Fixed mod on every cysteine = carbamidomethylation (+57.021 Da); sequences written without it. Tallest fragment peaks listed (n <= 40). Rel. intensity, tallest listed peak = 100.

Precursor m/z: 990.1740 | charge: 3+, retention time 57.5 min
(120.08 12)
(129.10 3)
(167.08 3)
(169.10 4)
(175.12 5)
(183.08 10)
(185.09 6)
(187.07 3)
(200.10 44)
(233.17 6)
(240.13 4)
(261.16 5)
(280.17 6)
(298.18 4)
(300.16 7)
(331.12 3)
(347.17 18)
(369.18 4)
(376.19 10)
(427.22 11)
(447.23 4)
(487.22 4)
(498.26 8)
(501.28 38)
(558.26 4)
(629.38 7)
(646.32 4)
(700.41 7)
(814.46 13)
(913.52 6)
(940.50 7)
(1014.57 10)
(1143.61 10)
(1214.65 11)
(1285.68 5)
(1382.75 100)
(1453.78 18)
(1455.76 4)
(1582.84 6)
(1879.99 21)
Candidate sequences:
* AQFLDALNDTPSLEAPAAETVNAKPSAAR (0.99)
Mods: none; Mass error: +2.2 ppm; Intensity explained: 98%; Cleavages seen: 17 of 28; Observed mass: 2967.500 Da
Assigned peaks:
- y1+, 175.12
- y5+, 501.28
- y6+, 629.38
- y7+, 700.41
- y8+, 814.46
- y9+, 913.52
- y10+, 1014.57
- y11+, 1143.61
- y12+, 1214.65
- y13+, 1285.68
- y14+, 1382.75
- y15+, 1453.78
- y16+, 1582.84
- y19+, 1879.99
- y19++, 940.50
- b2+, 200.10
- b3+, 347.17
- b6+, 646.32
- b2-NH3+, 183.08
- b5-NH3+, 558.26
- PS-H2O internal, 167.08
- AP internal, 169.10
- PS internal, 185.09
- DA internal, 187.07
- FL-CO internal, 233.17
- APA internal, 240.13
- FL internal, 261.16
- PSL-H2O internal, 280.17
- PSL internal, 298.18
- LDA internal, 300.16
- NDT internal, 331.12
- EAPA internal, 369.18
- FLD internal, 376.19
- PSLE internal, 427.22
- FLDA internal, 447.23
- PSLEA internal, 498.26
- Imm-F, 120.08

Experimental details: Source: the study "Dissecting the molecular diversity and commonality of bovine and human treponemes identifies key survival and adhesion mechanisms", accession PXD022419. The protein sample was treated with trypsin for digestion. The data come from Q Exactive.